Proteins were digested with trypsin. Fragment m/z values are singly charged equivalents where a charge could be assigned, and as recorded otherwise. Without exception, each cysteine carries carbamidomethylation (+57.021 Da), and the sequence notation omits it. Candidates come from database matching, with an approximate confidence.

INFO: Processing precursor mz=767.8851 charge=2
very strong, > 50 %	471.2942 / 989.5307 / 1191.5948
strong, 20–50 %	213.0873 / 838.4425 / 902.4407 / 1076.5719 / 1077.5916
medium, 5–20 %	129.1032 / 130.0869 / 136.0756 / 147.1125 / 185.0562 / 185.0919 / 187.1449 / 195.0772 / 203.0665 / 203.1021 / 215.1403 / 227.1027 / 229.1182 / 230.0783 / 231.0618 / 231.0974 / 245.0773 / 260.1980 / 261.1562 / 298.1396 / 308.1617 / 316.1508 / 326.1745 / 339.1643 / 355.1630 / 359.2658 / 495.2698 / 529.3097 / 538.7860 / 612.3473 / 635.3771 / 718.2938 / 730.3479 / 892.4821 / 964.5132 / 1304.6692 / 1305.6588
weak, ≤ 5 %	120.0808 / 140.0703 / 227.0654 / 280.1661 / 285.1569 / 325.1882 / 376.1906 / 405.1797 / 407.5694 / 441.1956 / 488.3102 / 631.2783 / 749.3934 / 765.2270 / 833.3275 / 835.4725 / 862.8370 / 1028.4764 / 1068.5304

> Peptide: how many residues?
Residue count: 13.

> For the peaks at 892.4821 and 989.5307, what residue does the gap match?
Taking the difference yields 97.0486, in agreement with proline (P), residue mass 97.0528.

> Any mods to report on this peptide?
The answer is no.

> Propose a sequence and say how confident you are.
ETLDSPEQFEVLK - confident, 99%

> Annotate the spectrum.
120.0808 imm. F, 129.1032 y1-H2O, 130.0869 y1-NH3, 147.1125 y1, 185.0562 DS-H2O internal, 185.0919 SP internal, 187.1449 TL-CO internal, 203.0665 DS internal, 203.1021 a2, 213.0873 b2-H2O, 215.1403 TL internal, 227.1027 PE internal, 229.1182 LD internal, 231.0974 b2, 260.1980 y2, 298.1396 LDS-H2O internal, 316.1508 LDS internal, 326.1745 b3-H2O, 355.1630 PEQ internal, 359.2658 y3, 376.1906 FEV internal, 405.1797 EQF internal, 441.1956 b4-H2O, 488.3102 y4, 495.2698 y8^2, 538.7860 y9^2, 631.2783 PEQFE internal, 635.3771 y5, 892.4821 y7, 989.5307 y8, 1076.5719 y9, 1191.5948 y10, 1304.6692 y11

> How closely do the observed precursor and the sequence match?
The theoretical value, m/z 767.8854, yields a relative error of -0.4 ppm.

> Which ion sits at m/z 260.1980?
The ion observed at m/z 260.1980 is y2. It represents the last 2 residues (LK), charge 1+.

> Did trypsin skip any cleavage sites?
No missed sites.

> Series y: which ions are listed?
y1, y2, y3, y4, y5, y7, y8, y9, y10 and y11.